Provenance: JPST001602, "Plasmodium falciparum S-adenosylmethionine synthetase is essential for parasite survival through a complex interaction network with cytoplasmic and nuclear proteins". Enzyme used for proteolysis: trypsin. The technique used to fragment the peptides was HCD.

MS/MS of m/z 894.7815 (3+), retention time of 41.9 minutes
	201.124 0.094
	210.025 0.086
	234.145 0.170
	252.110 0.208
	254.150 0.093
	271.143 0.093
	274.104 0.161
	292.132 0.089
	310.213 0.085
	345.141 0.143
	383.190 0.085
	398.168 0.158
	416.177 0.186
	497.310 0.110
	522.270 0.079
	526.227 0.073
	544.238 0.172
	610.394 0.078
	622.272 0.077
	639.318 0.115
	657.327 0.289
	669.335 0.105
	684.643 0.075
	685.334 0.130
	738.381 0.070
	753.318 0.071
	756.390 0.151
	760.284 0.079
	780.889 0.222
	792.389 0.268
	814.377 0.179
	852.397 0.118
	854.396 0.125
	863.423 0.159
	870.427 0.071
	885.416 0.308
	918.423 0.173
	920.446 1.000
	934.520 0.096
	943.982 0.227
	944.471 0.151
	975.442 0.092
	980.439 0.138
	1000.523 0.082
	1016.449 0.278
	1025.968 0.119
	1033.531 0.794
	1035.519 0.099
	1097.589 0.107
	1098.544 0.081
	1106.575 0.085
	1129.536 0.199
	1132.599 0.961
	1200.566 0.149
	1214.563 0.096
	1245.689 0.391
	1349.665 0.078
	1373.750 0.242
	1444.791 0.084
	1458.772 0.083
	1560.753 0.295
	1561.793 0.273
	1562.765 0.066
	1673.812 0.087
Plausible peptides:
  LNGLVIIGGDGSNSNAALMAEYFAER	0.90
Modifications: none; Elemental formula: C116H184N32O39S; Error: +4.0 ppm; Share of listed intensity explained: 15%; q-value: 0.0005; Precursor neutral mass: 2681.323 Da; Order not fixed by the main ion series: L1-V5, G8-A16, F23-R26
Annotation: [(497.310, "b5"), (522.270, "y4"), (610.394, "b6"), (685.334, "y5"), (814.377, "y6"), (885.416, "y7"), (980.439, "y19²⁺"), (1016.449, "y8"), (1129.536, "y9"), (1200.566, "y10")]
Likely also present: TGDAAQIVIGAGINMAMR (2+, m/z 894.96): b3 274.104, b4 345.141, b5 416.177, b6 544.238, b7 657.327, b8 756.390, y7 792.389, y8 863.423, y9 920.446, y10 1033.531, y11 1132.599, y12 1245.689, y13 1373.750, y14 1444.791